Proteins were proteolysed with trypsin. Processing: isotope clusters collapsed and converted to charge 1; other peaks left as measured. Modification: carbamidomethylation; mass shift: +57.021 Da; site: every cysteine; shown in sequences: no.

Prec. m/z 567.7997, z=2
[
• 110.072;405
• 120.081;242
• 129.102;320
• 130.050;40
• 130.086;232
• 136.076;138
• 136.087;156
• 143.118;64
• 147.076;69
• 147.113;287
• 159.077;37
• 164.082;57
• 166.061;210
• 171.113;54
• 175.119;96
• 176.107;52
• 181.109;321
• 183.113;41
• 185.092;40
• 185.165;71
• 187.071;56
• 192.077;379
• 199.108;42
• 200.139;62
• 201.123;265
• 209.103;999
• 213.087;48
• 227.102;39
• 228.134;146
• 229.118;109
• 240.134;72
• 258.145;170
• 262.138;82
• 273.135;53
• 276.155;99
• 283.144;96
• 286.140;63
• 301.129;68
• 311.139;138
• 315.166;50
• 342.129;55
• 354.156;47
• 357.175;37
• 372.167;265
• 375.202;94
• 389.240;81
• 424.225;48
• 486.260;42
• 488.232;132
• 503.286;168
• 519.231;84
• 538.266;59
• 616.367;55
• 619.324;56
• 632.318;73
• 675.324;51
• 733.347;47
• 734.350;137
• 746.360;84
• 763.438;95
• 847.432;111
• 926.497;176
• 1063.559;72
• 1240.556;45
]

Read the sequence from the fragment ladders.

A precursor at m/z 567.7997 with charge 2+ means a neutral mass of 1133.585 Da.

y-ion ladder, read starting at the C-terminus, from H2O plus a proton (19.018):
y1 147.113: +128.095 = K
y2 276.155: +129.042 = E
y3 389.240: +113.085 = L/I
y4 503.286: +114.046 = N
y5 616.367: +113.081 = L/I
y6 763.438: +147.071 = F
y7 926.497: +163.059 = Y
y8 1063.559: +137.062 = H
Taking the last y ion from MH+ leaves 71.03 = A

b ladder as read from the N-terminus, with a proton (1.007) as the base:
b2 209.103: +208.096 = a gap that fits A + H (order open)
b3 372.167: +163.064 = Y
b4 519.231: +147.064 = F
b5 632.318: +113.087 = L/I
b6 746.360: +114.042 = N
Mass difference, last b ion to MH+ minus H2O: 370.22 = a stretch of undetermined residues

Assigned peptide AHYFLNLEK, theoretical mass 1133.587 Da. The steps do not tell L from I, so the letters chosen there are not shown by the ladders.

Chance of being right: 99%
Peak assignments: 147.113 y1 +K | 276.155 y2 +E | 389.240 y3 +L | 503.286 y4 +N | 616.367 y5 +L | 763.438 y6 +F | 926.497 y7 +Y | 1063.559 y8 +H | 209.103 b2 +AH | 372.167 b3 +Y | 519.231 b4 +F | 632.318 b5 +L | 746.360 b6 +N | 129.102 y1-H2O | 130.086 y1-NH3 | 258.145 y2-H2O | 486.260 y4-NH3 | 354.156 b3-H2O | 181.109 a2 | 200.139 internal-LN-CO | 228.134 internal-LN | 273.135 internal-HY-CO | 283.144 internal-YF-CO | 301.129 internal-HY | 311.139 internal-YF | 357.175 internal-NLE | 375.202 internal-FLN | 424.225 internal-YFL | 538.266 internal-YFLN | 110.072 immonium H | 120.081 immonium F | 136.076 immonium Y